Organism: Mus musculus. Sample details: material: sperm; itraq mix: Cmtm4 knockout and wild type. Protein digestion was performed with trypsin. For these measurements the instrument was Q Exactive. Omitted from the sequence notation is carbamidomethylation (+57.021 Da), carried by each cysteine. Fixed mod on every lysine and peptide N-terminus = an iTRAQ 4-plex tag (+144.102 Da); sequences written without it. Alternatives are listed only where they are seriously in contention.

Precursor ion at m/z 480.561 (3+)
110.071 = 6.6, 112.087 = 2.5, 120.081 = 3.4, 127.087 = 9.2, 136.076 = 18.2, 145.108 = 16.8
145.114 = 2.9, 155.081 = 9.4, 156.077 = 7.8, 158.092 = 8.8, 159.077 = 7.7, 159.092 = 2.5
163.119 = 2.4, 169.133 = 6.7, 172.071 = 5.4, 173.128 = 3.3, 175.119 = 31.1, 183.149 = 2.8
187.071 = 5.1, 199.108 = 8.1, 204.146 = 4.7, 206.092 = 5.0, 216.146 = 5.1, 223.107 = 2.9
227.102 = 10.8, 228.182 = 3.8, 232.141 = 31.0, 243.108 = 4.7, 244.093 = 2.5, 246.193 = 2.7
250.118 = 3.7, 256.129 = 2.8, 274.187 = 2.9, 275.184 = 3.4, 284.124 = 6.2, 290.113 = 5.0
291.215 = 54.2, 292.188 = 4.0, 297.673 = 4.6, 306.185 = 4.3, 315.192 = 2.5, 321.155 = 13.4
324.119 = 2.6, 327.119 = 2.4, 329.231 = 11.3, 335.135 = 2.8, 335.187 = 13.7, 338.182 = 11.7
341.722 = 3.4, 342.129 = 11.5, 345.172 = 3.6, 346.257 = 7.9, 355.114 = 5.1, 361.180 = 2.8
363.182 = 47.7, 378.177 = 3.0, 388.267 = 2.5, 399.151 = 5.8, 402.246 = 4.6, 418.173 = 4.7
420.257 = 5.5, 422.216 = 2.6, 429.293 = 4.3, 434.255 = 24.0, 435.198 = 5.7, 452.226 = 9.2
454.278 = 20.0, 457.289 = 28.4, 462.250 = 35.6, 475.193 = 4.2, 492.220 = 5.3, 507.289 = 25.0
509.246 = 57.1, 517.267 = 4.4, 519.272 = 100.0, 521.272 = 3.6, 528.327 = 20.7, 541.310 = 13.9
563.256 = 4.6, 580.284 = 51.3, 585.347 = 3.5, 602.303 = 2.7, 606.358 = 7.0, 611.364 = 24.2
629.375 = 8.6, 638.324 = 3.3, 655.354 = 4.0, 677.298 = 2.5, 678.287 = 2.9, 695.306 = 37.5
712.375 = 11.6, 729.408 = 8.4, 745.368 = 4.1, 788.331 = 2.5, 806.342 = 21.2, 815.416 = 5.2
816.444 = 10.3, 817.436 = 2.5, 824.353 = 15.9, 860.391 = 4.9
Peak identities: 175.12 y1, 338.18 y2, 452.23 y3, 509.25 y4, 580.28 y5, 695.31 y6, 824.35 y7, 232.14 b1, 363.18 b2, 462.25 b3, 519.27 b4, 745.37 b6, 860.39 b7, 158.09 y1-NH3, 321.16 y2-NH3, 435.20 y3-NH3, 492.22 y4-NH3, 563.26 y5-NH3, 677.30 y6-H2O, 678.29 y6-NH3, 806.34 y7-H2O, 345.17 b2-H2O, 204.15 a1, 335.19 a2, 434.26 a3, 127.09 int. GP-CO, 155.08 int. GP, 159.08 int. DA-CO, 172.07 int. GN, 187.07 int. DA, 199.11 int. PE-CO, 227.10 int. PE, 243.11 int. AGN, 244.09 int. DAG, 284.12 int. GPE, 324.12 int. PED-H2O, 335.14 int. GNY, 342.13 int. PED, 399.15 int. GPED, 112.09 Imm-R-NH3, 136.08 Imm-Y, 145.11 whole tag
Best hit: SMVGPEDAGNYR 99%
Molecular formula: C57[13C]3H94N17[15N]O21S; Monoisotopic mass: 1438.6633 Da; Share of listed intensity explained: 62%; Bond coverage: 11 of 11; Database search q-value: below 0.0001; Protein: Izumo sperm-egg fusion protein 1 (Izumo1, Q9D9J7); Species: Mus musculus; Neutral mass: 1438.661 Da